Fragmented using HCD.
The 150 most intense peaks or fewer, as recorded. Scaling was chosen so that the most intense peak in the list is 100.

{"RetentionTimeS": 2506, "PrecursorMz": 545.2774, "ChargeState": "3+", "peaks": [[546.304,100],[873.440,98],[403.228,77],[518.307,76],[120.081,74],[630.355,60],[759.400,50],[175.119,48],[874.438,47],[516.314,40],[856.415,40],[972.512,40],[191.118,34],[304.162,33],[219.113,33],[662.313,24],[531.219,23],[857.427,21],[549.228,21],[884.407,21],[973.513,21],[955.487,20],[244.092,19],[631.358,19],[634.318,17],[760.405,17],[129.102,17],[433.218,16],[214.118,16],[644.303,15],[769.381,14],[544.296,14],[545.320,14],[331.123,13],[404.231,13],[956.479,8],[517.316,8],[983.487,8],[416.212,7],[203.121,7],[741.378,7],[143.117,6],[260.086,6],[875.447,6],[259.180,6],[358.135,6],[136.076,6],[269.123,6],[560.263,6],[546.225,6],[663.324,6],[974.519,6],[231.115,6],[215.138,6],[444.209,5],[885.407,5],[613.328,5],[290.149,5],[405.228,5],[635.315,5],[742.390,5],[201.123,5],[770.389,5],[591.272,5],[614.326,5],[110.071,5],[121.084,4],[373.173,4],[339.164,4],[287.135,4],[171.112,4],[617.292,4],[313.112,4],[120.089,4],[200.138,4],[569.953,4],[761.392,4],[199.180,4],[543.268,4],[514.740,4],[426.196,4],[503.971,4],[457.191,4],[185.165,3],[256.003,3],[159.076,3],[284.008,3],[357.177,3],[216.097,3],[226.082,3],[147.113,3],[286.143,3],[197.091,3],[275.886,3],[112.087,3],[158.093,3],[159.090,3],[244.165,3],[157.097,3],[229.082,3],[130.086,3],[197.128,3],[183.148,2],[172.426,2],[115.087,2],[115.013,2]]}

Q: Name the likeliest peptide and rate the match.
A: FAASDGIVNENLVER (very strong, 99%)

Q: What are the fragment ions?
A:
873.44	y(7)
403.23	y(3)
120.08	imm F
630.36	y(5)
759.40	y(6)
175.12	y(1)
874.44	y(7) M+1
516.31	y(4)
856.42	y(7)-NH3
972.51	y(8)
191.12	a(2)
304.16	y(2)
219.11	b(2)
662.31	b(7)
531.22	b(6)-H2O
549.23	b(6)
973.51	y(8) M+1
955.49	y(8)-NH3
244.09	internal NE
631.36	y(5) M+1
634.32	a(7)
760.41	y(6) M+1
214.12	internal VN
644.30	b(7)-H2O
331.12	internal ASDG
404.23	y(3) M+1
517.32	y(4) M+1
143.12	internal GI-CO
260.09	internal SDG
875.45	y(7) M+2
358.14	internal NEN
974.52	y(8) M+2
613.33	y(5)-NH3
290.15	b(3)
121.08	imm F M+1
373.17	internal SDGI
339.16	internal ENL-H2O
287.14	y(2)-NH3
171.11	internal GI
159.08	internal AS
357.18	internal ENL
216.10	internal NE-CO
226.08	internal NE-H2O
112.09	imm R-NH3
158.09	y(1)-NH3

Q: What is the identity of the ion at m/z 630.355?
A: m/z 630.355 is due to y(5), that is, the last 5 residues (NLVER), charge 1+.